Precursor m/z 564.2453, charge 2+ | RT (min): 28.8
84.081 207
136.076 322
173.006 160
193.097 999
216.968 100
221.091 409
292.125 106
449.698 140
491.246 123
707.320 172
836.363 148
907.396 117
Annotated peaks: 491.246 is y5; 707.320 is y7; 836.363 is y8; 907.396 is y9; 221.091 is b2; 292.125 is b3; 193.097 is a2; 84.081 is imm K-NH3; 136.076 is imm Y
Rank 1: GYAESEGDATK (confidence 90%)
Modifications: none | Monoisotopic mass: 1126.4778 Da | Bond coverage: 4 of 10 | Observed mass: 1126.476 Da | Residues whose order the peaks leave open: G1-Y2, S5-E6, G7-K11

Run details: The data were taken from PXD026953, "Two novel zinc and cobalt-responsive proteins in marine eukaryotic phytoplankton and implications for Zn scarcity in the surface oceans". The sample: organism: Thalassiosira pseudonana; strain: CCMP1335; material: whole cells; treatment: zinc added (no cobalt); time: log phase; medium: EDTA-buffered trace metal seawater medium. The digestion used trypsin. MS instrument: Q Exactive.